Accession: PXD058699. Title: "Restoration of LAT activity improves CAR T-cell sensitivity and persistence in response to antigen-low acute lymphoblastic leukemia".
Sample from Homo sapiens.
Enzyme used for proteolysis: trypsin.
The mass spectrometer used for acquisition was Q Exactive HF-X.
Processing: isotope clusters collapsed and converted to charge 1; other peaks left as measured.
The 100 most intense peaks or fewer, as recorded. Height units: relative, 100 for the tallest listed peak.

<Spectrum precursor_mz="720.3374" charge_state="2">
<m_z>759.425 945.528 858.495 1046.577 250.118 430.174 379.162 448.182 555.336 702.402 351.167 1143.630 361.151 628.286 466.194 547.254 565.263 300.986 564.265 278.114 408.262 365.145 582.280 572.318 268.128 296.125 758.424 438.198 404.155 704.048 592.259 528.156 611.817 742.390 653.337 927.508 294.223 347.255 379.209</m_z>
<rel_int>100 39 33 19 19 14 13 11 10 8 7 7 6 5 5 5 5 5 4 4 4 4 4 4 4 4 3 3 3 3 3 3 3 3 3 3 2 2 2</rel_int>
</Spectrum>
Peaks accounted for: y6 at 759.425, y8 at 945.528, y7 at 858.495, y9 at 1046.577, y4 at 555.336, y5 at 702.402, y10 at 1143.630, y3 at 408.262, y10++ at 572.318, b3-H3PO4 at 296.125, y8-H2O at 927.508, y2 at 294.223
Candidate: ES[Phospho]PTSVGFFNLR[Label:13C(6)]
How sure: confident, 99%
Modified residues: phosphorylation on S2 and a heavy SILAC label on R12 | Chemical formula: C55[13C]6H93N16O22P | Precursor error: +0.9 ppm | Cleavages seen: 9 of 11 | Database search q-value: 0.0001 | Source protein: Chromobox protein homolog 2 (CBX2, Q14781) | Location: 519-530 | Precursor neutral mass: 1438.660 Da